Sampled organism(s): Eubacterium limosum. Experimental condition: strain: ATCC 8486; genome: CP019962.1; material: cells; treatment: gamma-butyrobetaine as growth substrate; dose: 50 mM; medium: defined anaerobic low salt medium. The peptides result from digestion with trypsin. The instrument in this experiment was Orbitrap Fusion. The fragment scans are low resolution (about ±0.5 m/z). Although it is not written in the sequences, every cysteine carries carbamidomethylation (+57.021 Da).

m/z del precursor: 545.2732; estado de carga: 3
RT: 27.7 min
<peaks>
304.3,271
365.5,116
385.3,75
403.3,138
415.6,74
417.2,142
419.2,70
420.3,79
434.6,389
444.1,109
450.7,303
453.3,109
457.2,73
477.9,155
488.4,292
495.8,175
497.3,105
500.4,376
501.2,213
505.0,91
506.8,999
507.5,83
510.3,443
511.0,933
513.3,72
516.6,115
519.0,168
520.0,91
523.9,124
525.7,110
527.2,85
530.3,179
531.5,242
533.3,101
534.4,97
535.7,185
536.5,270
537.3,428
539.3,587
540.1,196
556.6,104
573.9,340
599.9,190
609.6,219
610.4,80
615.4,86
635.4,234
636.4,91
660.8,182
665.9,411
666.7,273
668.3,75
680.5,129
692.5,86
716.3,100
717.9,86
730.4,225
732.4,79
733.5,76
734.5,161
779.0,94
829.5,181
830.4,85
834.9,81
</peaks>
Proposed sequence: IAQECGAVAVM(ox)ALER
Conf.: 99%
Calculated monoisotopic mass: 1632.7964 Da | Protein: Pyridoxal 5'-phosphate synthase subunit PdxS (pdxS, A0ABT5UWK1) | Protein's organism: Eubacterium limosum
Annotated peaks:
304.3: y2
403.3: y7^2
417.2: y3
450.7: b9^2
488.4: y4
500.4: b10^2
539.3: parent-H2O^3
573.9: b11^2
609.6: b12^2
635.4: y5
636.4: y5 M+1
665.9: b13^2
730.4: b7 or b14^2
734.5: y6
829.5: b8
830.4: b8 M+1